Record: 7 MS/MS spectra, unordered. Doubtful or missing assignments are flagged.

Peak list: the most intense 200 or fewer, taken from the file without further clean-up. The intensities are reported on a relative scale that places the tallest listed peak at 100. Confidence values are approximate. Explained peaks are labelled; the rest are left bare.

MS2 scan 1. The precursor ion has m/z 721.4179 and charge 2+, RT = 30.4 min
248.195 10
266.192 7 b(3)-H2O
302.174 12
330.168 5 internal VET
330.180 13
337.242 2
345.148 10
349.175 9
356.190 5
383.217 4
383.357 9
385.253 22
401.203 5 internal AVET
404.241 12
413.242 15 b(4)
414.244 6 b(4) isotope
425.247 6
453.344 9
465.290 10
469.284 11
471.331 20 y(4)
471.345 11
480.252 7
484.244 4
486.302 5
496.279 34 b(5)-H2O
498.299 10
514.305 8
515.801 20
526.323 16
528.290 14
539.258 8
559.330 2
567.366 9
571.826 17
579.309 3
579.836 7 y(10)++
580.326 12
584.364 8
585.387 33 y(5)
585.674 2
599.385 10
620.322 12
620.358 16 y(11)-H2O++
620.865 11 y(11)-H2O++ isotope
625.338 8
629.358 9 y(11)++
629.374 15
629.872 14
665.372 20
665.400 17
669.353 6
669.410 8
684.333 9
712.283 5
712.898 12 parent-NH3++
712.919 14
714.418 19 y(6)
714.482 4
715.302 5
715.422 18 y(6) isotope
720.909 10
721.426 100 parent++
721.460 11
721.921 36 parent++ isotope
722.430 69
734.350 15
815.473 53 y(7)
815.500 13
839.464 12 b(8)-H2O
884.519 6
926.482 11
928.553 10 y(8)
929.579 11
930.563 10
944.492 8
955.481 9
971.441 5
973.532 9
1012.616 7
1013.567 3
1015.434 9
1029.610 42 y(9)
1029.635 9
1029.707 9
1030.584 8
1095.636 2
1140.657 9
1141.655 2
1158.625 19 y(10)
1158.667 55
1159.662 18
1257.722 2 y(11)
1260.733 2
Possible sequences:
- LAVETLTENPKVK (prob. 0.99)

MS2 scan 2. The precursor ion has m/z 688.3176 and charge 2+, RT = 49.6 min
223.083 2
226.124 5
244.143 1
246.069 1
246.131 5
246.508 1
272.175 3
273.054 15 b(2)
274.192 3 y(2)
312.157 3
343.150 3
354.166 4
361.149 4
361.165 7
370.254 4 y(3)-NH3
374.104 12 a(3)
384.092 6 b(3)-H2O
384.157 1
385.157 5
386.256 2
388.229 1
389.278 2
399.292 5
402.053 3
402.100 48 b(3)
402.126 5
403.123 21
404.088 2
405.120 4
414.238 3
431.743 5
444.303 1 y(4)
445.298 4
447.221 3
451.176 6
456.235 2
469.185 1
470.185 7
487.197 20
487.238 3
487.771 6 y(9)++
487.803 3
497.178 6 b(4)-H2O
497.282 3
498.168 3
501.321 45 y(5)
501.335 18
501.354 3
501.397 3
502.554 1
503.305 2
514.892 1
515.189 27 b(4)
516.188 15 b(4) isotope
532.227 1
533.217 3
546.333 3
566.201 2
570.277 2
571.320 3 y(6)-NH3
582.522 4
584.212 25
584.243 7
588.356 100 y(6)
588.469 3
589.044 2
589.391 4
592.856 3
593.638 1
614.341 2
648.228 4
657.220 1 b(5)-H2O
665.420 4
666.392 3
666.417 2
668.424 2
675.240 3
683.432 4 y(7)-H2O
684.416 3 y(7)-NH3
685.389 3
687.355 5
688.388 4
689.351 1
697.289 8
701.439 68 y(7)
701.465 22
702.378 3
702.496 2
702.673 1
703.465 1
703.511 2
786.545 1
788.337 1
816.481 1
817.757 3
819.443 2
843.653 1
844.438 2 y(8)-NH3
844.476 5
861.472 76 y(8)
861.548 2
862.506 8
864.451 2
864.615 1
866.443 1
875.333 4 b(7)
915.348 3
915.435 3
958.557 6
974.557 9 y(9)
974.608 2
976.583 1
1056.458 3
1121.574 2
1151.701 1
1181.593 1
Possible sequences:
- C[+39.9949]EEIC[+57.0215]LSGGLVR (prob. 0.75)
- other (prob. 0.25)

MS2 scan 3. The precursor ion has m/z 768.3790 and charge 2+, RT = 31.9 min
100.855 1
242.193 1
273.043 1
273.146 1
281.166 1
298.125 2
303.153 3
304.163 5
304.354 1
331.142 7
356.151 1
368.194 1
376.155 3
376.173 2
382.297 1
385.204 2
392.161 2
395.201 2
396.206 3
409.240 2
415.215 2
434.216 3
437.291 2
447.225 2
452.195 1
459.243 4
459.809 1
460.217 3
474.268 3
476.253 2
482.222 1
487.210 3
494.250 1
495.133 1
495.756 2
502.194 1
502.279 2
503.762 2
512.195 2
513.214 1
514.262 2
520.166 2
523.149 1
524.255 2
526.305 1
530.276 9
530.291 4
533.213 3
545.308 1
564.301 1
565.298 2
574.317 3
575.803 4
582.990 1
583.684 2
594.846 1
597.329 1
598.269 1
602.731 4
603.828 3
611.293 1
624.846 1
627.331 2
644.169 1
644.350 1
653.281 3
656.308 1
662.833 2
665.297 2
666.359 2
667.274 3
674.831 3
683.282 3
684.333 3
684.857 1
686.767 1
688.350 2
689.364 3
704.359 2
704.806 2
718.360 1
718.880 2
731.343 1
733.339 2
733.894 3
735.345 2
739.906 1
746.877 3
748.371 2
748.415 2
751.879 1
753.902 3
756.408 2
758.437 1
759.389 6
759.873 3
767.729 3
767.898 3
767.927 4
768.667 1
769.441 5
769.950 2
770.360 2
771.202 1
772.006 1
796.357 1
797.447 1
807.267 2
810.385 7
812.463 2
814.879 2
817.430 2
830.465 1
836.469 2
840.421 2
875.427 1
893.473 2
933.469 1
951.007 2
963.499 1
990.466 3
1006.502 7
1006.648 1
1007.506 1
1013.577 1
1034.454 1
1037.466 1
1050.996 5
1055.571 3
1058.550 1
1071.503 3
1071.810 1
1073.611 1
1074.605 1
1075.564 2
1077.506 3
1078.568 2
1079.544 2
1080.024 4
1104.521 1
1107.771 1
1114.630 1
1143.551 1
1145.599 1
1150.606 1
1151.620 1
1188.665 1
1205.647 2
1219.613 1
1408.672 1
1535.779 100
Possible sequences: unidentified

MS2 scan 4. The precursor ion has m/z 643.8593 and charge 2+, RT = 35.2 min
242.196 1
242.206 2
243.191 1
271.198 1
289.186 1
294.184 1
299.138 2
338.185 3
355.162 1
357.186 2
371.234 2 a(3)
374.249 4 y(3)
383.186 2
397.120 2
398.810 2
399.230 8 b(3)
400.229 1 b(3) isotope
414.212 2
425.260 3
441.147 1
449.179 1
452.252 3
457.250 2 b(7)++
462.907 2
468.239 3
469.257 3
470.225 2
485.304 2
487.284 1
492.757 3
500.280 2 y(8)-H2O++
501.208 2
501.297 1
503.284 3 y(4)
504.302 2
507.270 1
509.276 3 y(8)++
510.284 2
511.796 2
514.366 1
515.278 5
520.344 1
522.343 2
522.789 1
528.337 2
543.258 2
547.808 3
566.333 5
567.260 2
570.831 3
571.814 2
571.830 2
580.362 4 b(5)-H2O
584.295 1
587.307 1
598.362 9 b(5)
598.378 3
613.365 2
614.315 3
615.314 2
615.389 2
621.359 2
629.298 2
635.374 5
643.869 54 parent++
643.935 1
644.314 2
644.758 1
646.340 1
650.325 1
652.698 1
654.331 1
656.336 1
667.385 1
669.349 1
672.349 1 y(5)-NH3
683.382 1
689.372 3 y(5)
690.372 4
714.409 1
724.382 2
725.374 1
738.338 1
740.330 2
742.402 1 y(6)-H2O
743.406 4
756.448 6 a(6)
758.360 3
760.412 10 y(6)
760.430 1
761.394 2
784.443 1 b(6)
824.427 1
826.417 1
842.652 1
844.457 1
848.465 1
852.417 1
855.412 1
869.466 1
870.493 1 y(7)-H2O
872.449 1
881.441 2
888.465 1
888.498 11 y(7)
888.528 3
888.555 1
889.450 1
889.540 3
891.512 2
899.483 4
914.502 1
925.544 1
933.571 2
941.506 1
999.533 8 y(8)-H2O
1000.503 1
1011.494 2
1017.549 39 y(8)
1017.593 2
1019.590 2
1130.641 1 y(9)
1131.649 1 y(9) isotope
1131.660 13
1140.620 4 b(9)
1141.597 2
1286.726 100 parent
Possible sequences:
- [+57.0215]-VLEKAWENLK (prob. 0.60)
- other (prob. 0.40)

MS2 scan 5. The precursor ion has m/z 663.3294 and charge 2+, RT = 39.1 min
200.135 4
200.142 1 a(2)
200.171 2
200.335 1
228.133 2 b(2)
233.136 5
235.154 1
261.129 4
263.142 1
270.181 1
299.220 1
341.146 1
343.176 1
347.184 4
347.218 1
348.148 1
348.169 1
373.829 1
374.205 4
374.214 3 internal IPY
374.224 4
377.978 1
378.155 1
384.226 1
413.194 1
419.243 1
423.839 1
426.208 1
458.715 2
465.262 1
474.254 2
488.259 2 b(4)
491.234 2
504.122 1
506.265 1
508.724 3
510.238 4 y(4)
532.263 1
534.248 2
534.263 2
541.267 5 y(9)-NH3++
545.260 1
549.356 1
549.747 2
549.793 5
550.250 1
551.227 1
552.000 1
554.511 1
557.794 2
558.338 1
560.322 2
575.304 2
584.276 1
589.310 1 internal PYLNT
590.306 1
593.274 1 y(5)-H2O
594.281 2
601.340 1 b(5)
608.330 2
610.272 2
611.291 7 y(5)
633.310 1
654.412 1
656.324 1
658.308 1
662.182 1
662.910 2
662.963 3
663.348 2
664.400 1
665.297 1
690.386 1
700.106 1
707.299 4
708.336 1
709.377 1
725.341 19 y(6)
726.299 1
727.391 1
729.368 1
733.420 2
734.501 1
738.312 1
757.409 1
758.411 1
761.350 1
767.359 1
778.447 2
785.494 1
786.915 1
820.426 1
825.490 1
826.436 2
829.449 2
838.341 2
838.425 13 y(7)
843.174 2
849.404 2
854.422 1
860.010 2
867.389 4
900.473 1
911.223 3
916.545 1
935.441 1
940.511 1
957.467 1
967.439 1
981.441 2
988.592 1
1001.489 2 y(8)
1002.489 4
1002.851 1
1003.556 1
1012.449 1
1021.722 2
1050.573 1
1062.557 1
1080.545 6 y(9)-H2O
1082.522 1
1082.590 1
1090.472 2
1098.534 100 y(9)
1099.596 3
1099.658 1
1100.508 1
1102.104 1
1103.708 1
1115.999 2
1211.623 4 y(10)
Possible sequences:
- [+57.0215]-GIPYLNTYDGR (prob. 0.40)
- other (prob. 0.60)

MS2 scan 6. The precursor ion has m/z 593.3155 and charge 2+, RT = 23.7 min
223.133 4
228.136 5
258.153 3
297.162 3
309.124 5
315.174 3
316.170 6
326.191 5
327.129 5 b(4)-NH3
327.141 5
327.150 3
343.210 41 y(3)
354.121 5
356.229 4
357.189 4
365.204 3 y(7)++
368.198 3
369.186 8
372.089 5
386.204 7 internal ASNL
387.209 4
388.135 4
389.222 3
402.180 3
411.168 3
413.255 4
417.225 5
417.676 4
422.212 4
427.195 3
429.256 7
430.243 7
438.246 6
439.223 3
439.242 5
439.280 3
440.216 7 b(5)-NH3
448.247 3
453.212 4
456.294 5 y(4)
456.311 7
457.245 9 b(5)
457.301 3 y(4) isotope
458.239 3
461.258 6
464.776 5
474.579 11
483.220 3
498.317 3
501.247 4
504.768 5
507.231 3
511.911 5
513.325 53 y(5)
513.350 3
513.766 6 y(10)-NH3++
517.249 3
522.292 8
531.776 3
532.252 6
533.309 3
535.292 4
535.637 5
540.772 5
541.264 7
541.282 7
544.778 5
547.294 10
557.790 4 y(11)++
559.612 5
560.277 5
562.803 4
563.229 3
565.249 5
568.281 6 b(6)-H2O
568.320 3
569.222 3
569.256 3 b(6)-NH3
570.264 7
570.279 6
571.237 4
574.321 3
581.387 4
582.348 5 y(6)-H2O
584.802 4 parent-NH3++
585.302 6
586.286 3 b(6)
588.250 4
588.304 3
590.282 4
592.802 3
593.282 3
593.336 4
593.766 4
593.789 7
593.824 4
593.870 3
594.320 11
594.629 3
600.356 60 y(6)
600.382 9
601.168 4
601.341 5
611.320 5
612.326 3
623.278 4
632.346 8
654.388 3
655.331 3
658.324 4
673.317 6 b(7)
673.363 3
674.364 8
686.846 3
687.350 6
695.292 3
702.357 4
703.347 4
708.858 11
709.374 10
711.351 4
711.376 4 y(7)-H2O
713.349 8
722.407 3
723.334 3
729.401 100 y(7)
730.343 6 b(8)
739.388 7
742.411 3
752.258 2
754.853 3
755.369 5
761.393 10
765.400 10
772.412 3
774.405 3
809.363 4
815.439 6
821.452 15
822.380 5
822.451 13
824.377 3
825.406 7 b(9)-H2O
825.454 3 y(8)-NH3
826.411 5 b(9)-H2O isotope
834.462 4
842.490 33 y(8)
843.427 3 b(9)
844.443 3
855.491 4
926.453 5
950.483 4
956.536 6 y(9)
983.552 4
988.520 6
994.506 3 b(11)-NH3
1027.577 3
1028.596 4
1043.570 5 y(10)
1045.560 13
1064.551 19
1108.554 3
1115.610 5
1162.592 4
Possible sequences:
- AASNLESGIPAR (prob. 0.99)

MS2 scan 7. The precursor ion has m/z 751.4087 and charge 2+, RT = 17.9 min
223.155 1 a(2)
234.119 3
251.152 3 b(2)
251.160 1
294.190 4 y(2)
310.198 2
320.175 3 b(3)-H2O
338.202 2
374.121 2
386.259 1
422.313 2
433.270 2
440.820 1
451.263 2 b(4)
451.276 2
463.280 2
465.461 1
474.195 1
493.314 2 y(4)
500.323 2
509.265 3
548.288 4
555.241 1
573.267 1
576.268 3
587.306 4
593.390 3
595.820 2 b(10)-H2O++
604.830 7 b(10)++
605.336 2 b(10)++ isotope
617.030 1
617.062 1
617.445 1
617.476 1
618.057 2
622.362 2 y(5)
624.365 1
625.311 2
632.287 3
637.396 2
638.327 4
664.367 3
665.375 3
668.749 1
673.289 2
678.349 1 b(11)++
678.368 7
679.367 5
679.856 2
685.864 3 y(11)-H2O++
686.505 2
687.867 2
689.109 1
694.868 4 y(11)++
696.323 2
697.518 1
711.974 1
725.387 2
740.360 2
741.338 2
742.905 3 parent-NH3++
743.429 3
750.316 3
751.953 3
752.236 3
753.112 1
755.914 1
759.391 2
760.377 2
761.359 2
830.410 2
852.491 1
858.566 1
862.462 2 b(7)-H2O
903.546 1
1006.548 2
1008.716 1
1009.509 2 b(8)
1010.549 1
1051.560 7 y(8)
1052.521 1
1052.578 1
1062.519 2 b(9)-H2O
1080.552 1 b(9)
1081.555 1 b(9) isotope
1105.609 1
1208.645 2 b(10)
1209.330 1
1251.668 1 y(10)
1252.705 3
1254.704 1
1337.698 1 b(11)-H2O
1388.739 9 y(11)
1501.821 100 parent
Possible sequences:
- LHSIK[+57.0215]DEEAKFK (prob. 0.45)
- LHSIKDE[+57.0215]EAKFK (prob. 0.15)
- LHSIKD[+57.0215]EEAKFK (prob. 0.15)
- other (prob. 0.25)

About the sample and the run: Biological source: Arabidopsis thaliana. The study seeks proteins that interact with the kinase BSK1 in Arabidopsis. The sample: material: seedlings; time: 10 days; extract: anti-GFP immunoprecipitation. The proteins underwent trypsin digestion. Precursors were fragmented using CID; instrument: timsTOF Pro.